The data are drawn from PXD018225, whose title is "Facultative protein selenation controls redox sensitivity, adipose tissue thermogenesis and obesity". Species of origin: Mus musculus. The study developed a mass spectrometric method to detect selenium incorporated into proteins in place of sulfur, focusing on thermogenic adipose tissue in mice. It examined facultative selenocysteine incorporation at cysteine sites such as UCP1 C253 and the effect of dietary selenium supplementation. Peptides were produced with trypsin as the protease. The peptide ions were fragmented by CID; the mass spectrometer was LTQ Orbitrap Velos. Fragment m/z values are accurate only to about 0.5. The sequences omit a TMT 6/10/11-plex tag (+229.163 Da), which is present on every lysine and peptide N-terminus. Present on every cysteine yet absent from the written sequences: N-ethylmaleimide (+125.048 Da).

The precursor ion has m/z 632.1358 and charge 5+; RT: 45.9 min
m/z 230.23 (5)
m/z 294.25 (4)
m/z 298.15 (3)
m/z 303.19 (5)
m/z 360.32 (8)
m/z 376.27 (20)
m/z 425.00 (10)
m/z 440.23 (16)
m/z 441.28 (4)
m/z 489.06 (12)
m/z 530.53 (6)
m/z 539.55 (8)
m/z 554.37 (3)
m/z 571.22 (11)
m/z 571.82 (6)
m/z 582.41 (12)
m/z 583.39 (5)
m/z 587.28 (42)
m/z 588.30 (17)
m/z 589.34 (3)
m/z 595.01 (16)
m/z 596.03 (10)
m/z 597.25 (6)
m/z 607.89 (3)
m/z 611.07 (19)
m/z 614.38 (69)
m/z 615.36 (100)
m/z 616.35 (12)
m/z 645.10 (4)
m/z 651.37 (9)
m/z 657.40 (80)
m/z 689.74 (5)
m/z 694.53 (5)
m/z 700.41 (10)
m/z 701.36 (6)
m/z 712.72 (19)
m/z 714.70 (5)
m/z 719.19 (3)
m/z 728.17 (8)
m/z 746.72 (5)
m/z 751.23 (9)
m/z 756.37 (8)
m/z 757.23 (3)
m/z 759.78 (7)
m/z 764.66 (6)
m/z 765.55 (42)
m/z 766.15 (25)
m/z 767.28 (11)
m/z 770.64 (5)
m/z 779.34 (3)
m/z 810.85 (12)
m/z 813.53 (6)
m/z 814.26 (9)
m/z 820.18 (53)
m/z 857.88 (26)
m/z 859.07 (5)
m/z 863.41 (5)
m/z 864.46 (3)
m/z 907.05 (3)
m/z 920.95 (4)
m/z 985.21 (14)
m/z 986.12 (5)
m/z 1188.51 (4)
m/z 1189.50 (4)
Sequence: AAPIHEQTLYKEEPCYIFHQR, almost certain, 99%
Molecular formula: C139[13C]8H220N34[15N]2O39S | Theoretical neutral mass: 3155.6268 Da | Share of listed intensity explained: 52% | Bonds covered: 13 of 20 | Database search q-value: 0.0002 | From protein: Large ribosomal subunit protein mL37 (Mrpl37, Q921S7) | Location: 90-110 | Taxon: Mus musculus | Observed mass: 3155.643 Da
Identified fragments:
y4++	294.25
y2	303.19
b5++	360.32
b6++	425.00
y3	440.23
b7++	489.06
b8++	539.55
b11+++	571.22
b4	582.41
b4 isotope	583.39
y4	587.28
y4 isotope	588.30
y8++	595.01
b12+++	614.38
b13+++	657.40
y5	700.41
b15+++	765.55
b16+++	820.18
y6	863.41
y6 isotope	864.46
b13++	985.21
y8	1188.51
y8 isotope	1189.50